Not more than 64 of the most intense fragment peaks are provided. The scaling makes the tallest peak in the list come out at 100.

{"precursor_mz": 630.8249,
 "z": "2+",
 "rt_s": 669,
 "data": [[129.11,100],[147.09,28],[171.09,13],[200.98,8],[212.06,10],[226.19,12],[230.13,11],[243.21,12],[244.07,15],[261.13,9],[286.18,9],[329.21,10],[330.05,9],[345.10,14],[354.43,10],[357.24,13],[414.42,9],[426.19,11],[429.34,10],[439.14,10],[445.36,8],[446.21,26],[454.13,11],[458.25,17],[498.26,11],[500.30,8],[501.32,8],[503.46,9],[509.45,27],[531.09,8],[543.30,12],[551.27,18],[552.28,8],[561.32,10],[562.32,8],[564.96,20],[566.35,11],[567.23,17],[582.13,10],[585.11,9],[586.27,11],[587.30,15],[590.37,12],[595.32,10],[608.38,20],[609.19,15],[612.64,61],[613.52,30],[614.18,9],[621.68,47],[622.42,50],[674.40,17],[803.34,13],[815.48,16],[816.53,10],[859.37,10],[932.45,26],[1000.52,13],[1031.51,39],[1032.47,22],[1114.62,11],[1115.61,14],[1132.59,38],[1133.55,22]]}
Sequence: KTVEELDNANK
Estimated probability: 99%
Modified residues: none
Elemental formula: C52H89N15O21
Theoretical neutral mass: 1259.6357 Da
Precursor mass error: -0.4 ppm
Share of listed intensity explained: 48%
Cleavages seen: 9 of 10
Protein: Methyl-accepting chemotaxis sensory transducer (Ccel_2874, B8I868)
Taxon: Ruminiclostridium cellulolyticum
Precursor neutral mass: 1259.635 Da
Order taken from the database: N8-A9
Annotated peaks: 129.11 y1-H2O, 621.68 p-H2O(2+), 1031.51 y9, 1132.59 y10, 147.09 y1, 446.21 y4, 932.45 y8, 1133.55 y10 13C, 1032.47 y9 13C, 674.40 y6, 458.25 b4, 815.48 b7, 587.30 b5, 803.34 y7, 1000.52 b9, 543.30 y5-H2O, 243.21 y2-H2O, 230.13 b2, 1114.62 b10, 329.21 b3, 561.32 y5, 212.06 b2-H2O, 816.53 b7 13C, 261.13 y2

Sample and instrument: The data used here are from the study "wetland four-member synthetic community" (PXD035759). The sample: organism: Ruminiclostridium cellulolyticum + Desulfovibrio vulgaris + Methanospirillum hungatei + Methanosaeta concilii; strain: H10 + Hildenborough + JF-1 + GP6; material: cells (quad-culture cell pellet); medium: modified VM medium with 10 g/L cellulose. For digestion, trypsin was used. Spectra from LTQ Orbitrap Elite, fragmentation method HCD. Low-resolution MS/MS; allow 0.5 m/z on fragment masses.